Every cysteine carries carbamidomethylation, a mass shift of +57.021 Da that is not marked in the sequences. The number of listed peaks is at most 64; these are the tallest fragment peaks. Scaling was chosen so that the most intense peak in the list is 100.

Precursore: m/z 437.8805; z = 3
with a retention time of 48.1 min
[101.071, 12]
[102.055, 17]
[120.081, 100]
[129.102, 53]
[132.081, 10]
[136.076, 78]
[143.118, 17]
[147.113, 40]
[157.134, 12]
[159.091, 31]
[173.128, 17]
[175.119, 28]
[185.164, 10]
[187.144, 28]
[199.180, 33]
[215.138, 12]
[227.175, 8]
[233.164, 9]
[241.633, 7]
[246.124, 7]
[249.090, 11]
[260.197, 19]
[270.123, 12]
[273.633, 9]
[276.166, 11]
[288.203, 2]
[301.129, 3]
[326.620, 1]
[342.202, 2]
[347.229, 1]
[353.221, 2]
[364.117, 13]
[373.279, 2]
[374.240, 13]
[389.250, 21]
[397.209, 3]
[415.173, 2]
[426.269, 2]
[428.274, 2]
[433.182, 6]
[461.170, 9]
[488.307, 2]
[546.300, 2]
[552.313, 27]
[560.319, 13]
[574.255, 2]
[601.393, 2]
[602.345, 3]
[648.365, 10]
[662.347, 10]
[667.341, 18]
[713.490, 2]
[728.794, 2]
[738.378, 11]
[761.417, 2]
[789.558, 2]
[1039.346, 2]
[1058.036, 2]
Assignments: 175.12 (y1+); 276.17 (y2+); 389.25 (y3+); 552.31 (y4+); 667.34 (y5+); 738.38 (y6+); 249.09 (b2+); 364.12 (b3+); 461.17 (b4+); 574.26 (b5+); 397.21 (internal DPIA); 136.08 (Y immonium)
Ranked matches:
  M[Oxidation]TDPIADYLTR: 99%
Modifications: oxidation on M1
Calculated mass: 1310.6177 Da
Intensity explained: 29%
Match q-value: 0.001
Measured neutral mass: 1310.620 Da
Residues whose order the peaks leave open: M1-T2

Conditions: The peptides result from digestion with trypsin. Mass spectrometer used: Q Exactive HF.